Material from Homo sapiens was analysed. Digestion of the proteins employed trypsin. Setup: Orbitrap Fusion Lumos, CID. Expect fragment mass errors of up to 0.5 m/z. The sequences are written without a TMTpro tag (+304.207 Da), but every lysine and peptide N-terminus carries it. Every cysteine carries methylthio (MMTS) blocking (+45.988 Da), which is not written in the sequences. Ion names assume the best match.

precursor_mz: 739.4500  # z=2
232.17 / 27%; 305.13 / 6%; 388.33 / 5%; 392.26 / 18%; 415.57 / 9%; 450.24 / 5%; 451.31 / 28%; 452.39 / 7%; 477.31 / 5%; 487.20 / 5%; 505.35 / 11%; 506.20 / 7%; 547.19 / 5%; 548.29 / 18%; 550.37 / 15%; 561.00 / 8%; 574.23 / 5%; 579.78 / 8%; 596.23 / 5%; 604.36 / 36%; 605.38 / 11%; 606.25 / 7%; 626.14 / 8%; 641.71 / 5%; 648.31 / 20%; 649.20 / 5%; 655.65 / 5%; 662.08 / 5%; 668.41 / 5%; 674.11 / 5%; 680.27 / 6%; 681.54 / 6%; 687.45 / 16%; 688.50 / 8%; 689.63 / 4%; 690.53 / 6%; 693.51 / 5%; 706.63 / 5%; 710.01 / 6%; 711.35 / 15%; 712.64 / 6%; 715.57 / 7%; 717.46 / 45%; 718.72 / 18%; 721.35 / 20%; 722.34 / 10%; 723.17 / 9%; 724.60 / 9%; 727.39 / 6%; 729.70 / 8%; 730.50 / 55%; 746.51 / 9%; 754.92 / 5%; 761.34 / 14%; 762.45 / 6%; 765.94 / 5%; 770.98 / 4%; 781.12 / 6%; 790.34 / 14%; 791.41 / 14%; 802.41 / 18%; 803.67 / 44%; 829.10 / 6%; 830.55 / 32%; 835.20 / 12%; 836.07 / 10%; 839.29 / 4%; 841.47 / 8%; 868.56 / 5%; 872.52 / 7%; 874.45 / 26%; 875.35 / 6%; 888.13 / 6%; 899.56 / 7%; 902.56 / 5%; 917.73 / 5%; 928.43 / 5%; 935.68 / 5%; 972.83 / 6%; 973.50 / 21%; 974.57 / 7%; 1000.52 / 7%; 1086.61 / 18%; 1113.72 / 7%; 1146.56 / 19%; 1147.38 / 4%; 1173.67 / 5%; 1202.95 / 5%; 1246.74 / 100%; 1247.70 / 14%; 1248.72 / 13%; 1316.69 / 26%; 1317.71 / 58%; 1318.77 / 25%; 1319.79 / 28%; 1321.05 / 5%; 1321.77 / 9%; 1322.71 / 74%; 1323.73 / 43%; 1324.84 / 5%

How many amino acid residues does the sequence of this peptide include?
Number of residues: 11.

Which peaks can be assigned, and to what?
232.17 -> y2 +GR, 648.31 -> y6, 761.34 -> y7 +I, 874.45 -> y8 +I, 973.50 -> y9 +V, 1086.61 -> y10 +L, 392.26 -> b1 +S, 505.35 -> b2 +L, 604.36 -> b3 +V, 717.46 -> b4 +I, 830.55 -> b5 +I, 1246.74 -> b9, 899.56 -> b6-H2O, 1000.52 -> b7-H2O, 1113.72 -> b8-H2O, 477.31 -> a2, 730.50 -> p-H2O++, 605.38 -> b3 isotope, 649.20 -> y6 isotope, 762.45 -> y7 isotope, 875.35 -> y8 isotope, 974.57 -> y9 isotope, 1247.70 -> b9 isotope

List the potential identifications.
SLVIISTLDGR (confidence 99%)

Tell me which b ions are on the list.
b1, b2, b3, b4, b5 and b9.

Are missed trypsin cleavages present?
The peptide contains none.

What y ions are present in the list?
y2, y6, y7, y8, y9 and y10.